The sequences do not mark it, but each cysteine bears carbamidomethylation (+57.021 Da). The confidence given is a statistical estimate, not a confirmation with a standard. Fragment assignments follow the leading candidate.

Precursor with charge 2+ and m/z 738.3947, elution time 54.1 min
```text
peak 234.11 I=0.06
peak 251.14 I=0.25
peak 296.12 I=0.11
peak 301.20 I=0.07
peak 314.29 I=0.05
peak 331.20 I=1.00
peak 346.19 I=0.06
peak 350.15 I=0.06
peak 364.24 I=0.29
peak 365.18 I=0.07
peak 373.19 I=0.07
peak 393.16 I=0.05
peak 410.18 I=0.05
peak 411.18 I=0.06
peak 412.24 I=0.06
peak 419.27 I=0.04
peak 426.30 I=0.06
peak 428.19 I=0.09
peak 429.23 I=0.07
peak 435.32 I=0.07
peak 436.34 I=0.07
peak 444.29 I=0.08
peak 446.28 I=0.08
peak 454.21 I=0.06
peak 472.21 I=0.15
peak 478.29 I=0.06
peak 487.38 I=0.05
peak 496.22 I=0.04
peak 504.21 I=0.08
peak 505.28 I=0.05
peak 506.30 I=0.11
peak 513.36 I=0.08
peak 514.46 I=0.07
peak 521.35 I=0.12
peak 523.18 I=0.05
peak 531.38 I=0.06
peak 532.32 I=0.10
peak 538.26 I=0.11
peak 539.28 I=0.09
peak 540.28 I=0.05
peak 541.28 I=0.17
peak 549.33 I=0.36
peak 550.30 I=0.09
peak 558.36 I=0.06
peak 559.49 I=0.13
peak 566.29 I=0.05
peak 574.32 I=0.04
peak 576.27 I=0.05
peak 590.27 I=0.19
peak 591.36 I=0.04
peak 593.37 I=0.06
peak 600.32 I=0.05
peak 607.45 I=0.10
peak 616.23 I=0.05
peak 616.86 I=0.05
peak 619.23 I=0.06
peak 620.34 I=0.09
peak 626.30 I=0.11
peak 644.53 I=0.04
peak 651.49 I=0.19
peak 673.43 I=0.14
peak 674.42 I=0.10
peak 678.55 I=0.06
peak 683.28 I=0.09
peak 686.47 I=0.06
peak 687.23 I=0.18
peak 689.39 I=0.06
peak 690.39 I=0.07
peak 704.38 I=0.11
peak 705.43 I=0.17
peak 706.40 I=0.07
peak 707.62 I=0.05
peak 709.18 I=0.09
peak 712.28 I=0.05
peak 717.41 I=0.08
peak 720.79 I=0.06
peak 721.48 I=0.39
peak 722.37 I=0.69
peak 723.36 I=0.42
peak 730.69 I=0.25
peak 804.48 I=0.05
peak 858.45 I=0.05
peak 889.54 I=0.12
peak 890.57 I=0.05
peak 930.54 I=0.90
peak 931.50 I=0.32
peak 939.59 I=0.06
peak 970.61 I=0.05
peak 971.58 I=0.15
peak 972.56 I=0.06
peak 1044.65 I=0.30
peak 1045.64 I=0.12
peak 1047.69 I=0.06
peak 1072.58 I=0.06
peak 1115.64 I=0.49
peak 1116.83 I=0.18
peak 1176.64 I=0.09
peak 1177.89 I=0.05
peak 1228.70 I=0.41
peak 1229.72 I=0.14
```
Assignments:
301.20,y3
616.23,y6
673.43,y7
970.61,y10
393.16,b4
506.30,b5
619.23,b6
690.39,b7
412.24,y4-H2O
478.29,a5
Suggested sequence: PGTHIIALGADEPGK
Probability: 0.50
Also possible: none in contention

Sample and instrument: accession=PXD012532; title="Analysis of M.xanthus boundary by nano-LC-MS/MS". Biological source: Myxococcus xanthus DK 1622. Recorded for this sample: strain: DK1622; material: colony cells from interaction zone; medium: CTT agar (1.5%); pairing: wild type with wild type (non-boundary); genotype: wild type. Peptides were generated by digestion with trypsin. Note that the data were acquired on LTQ Orbitrap Velos with CID fragmentation. Fragment m/z values are accurate only to about 0.5.